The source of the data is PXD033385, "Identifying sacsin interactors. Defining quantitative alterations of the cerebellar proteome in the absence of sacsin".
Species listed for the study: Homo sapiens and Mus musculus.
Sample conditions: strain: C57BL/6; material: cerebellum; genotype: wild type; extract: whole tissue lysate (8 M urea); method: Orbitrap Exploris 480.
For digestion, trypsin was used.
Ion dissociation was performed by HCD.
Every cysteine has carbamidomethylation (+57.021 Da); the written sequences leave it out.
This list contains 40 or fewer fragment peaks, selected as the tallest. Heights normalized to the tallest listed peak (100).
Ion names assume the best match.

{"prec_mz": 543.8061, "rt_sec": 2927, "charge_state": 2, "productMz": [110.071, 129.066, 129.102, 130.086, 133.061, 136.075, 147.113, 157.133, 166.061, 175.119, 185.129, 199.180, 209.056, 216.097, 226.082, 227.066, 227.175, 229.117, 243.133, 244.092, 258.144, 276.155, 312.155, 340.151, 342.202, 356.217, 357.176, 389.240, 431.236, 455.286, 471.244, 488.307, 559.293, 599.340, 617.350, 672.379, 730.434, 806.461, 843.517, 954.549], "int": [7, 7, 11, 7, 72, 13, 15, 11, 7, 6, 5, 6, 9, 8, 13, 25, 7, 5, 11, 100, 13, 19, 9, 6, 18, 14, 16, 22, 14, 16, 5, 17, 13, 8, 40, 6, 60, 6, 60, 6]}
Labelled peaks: 244.09 b2, 843.52 y7, 730.43 y6, 617.35 y5, 227.07 b2-NH3, 389.24 y3, 276.16 y2, 342.20 internal IEV, 488.31 y4, 455.29 internal LIEV, 357.18 b3, 147.11 y1, 356.22 internal LIE, 258.14 y2-H2O, 226.08 b2-H2O, 243.13 internal IE, 129.10 y1-H2O, 216.10 a2, 599.34 y5-H2O, 227.18 internal LI, 130.09 y1-NH3, 199.18 internal LI-CO, 340.15 b3-NH3, 954.55 y8-NH3, 471.24 internal EVIE, 229.12 internal EV
Peptide call: DQLIEVIEK (99%)
Molecular formula: C48H83N11O17
Theoretical neutral mass: 1085.5968 Da
Matched intensity: 74%
Residues whose order the peaks leave open: D1-Q2